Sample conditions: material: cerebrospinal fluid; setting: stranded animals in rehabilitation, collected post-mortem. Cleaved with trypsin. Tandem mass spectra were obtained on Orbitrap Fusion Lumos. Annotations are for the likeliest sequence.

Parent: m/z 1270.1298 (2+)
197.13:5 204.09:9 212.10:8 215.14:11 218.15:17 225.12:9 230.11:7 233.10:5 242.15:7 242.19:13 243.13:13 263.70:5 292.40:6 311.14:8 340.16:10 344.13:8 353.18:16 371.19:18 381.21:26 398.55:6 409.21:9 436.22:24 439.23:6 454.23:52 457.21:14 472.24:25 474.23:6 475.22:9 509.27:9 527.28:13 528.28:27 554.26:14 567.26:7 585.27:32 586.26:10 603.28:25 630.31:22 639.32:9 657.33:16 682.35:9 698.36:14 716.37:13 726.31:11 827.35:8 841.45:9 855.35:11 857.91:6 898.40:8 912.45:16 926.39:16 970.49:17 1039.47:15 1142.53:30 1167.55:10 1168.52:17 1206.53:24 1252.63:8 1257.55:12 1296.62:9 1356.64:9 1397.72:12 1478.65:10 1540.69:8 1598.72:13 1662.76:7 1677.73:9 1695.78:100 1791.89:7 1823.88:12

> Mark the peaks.
1695.78 [y16]; 454.23 [b4-H2O]; 585.27 [b5-H2O]; 1142.53 [y10]; 528.28 [y4]; 381.21 [y3]; 603.28 [b5]; 472.24 [b4]; 371.19 [b3]; 218.15 [y2]; 970.49 [y8]; 657.33 [y5]; 912.45 [y17++]; 353.18 [b3-H2O]; 554.26 [int PGGQVD]; 698.36 [b6-H2O]; 242.19 [int LK]; 243.13 [b2]; 1598.72 [y15]; 716.37 [b6]; 1257.55 [y11]; 1823.88 [y17]; 1397.72 [b13]; 215.14 [a2]; 586.26 [b5-NH3]; 340.16 [int PGGQ]; 1356.64 [y12]; 639.32 [y5-H2O]; 841.45 [y7]; 225.12 [b2-H2O]; 212.10 [int PGG]; 311.14 [int FY]; 242.15 [int LQ]; 230.11 [int QT]; 439.23 [int PGGQV]; 233.10 [int TM]

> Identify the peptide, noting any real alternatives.
ELQTMLKPGGQVDGDEALEFYAK
Reliability: 99%